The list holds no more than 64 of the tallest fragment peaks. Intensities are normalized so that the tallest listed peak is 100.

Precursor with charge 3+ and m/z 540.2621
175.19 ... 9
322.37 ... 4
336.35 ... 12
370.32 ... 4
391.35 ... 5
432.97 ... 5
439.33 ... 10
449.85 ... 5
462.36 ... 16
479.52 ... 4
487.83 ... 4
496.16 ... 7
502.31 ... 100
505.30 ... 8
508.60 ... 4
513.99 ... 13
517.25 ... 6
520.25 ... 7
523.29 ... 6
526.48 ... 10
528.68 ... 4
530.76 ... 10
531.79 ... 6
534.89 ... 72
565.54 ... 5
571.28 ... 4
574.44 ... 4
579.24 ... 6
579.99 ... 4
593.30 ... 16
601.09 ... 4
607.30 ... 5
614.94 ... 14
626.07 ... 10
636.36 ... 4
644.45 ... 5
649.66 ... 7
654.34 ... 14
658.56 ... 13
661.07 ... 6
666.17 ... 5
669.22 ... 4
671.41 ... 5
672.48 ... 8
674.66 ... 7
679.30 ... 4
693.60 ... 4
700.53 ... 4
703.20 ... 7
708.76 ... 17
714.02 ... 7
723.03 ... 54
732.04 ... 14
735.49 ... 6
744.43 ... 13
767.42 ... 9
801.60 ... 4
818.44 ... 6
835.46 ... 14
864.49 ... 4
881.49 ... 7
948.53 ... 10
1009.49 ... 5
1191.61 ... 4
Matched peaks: 175.19 [y1]; 391.35 [y3]; 462.36 [y4]; 593.30 [y5]; 835.46 [y7]; 948.53 [y8]; 1191.61 [y10]; 502.31 [y12+++]; 671.41 [b5]; 336.35 [b5++]; 513.99 [b8++]; 579.24 [b9++]; 614.94 [b10++]; 658.56 [b11++]; 439.33 [b11+++]; 723.03 [b12++]; 818.44 [y7-NH3]; 654.34 [b5-NH3]; 767.42 [b6-NH3]; 881.49 [b7-NH3]
Best hit: DRRNELNQMASER
Reliability: 0.99
Close rivals: none close
Mods: none
Chemical formula: C62H107N25O24S
Calculated mass: 1617.7642 Da
Matched intensity: 50%
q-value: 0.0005
Observed mass: 1617.764 Da
Order not shown by the fragments: N4-E5, N7-Q8

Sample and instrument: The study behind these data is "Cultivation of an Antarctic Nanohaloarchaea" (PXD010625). The sample: run type: fraction series; organism: Candidatus Nanohaloarchaeum antarcticus with Halorubrum lacusprofundi (enrichment co-culture); material: cells (whole cell protein extract); extract: SDS-PAGE gel slice, in-gel trypsin digest; fraction: gel slice below 52 kDa. Digestion of the proteins employed trypsin. What were the spectra measured on? Orbitrap Fusion Lumos. Fragments were measured at unit resolution, so match them within 0.5 m/z.